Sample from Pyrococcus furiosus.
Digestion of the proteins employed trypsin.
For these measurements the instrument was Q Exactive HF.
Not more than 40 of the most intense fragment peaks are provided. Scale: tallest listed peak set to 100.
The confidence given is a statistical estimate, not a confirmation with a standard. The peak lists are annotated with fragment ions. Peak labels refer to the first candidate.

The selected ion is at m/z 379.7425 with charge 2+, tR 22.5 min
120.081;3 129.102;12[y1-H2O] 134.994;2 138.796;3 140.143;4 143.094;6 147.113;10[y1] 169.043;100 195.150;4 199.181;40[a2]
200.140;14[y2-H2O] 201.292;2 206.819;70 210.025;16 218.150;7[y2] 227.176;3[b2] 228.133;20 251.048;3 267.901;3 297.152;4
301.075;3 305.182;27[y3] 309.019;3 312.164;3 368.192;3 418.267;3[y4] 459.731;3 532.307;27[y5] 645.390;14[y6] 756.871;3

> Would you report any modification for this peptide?
No, none.

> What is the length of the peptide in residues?
The peptide has 7 residues.

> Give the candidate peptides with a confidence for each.
IINISAK 0.99